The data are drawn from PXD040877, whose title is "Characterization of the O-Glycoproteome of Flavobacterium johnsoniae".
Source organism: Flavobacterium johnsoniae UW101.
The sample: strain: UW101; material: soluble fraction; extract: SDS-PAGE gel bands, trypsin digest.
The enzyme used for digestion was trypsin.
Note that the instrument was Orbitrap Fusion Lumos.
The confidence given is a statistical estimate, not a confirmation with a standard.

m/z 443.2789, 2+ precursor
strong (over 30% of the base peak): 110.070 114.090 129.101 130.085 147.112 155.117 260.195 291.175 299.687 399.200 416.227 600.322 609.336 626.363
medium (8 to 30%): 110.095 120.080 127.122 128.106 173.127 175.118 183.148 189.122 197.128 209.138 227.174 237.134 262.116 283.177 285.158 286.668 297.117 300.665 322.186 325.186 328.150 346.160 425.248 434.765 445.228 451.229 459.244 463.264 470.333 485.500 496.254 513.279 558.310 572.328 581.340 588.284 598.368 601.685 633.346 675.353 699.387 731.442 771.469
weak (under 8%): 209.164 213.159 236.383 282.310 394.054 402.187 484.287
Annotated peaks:
147.112	y1 +K
260.195	y2 +L
470.333	y4 +PI
731.442	y6 +FN
155.117	b1 +[Delta:H(2)C(2)]-K
416.227	b3 +FN
513.279	b4 +P
626.363	b5 +I
129.101	y1-H2O
130.085	y1-NH3
285.158	b2-NH3
399.200	b3-NH3
496.254	b4-NH3
609.336	b5-NH3
127.122	a1
598.368	a5
434.765	parent-NH3++
227.174	int(IL)
262.116	int(FN)
325.186	int(NPI)
120.080	F immonium
Interpretation: [Delta:H(2)C(2)]-KFNPILK, probability 60%; else [Delta:H(2)C(2)]-KFNPLLK, probability 30%
Leucine and isoleucine cannot be told apart here.